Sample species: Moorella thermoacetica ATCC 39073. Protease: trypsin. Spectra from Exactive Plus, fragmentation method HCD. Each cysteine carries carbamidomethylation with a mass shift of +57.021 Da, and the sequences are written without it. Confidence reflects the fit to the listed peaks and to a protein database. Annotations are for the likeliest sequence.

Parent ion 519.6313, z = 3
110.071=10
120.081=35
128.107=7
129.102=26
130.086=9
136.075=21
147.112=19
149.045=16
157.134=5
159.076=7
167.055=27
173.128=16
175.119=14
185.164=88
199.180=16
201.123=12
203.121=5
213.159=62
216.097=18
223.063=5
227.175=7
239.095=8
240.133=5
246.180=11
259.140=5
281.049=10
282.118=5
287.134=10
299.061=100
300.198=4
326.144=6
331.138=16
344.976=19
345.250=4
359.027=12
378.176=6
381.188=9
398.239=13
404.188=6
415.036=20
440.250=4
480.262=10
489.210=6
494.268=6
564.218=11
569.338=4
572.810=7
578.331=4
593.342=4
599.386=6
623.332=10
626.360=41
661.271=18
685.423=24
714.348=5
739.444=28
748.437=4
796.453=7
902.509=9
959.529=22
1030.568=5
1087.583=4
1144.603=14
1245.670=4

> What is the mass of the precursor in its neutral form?
Mass (neutral) 1555.872 Da, computed as (m/z − 1.00728) × 3.

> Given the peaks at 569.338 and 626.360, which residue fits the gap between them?
Observed difference: 57.022. Matching residue: glycine (G). Residue mass: 57.021.

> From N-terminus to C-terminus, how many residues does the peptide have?
16 residues in total.

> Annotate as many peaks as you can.
ion	m/z
y1	147.112
y2	246.180
y3	345.250
y3²⁺	173.128
y5	569.338
y6	626.360
y7	739.444
y8	902.509
y9	959.529
y9²⁺	480.262
y10	1030.568
y11	1087.583
y12	1144.603
y12²⁺	572.810
y13	1245.670
y13²⁺	623.332
b2	213.159
y1-H2O	129.102
y1-NH3	130.086
a2	185.164
internal TG	159.076
internal VT	201.123
internal TGG	216.097
internal GSH	282.118
internal TGGA	287.134
internal GSHV	381.188
H immonium	110.071
Y immonium	136.075

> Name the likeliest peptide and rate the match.
VLVTGGAGYIGSHVVK
Match confidence: confident

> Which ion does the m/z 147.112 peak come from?
It is y1 at m/z 147.112: the last residue (K), charge 1+.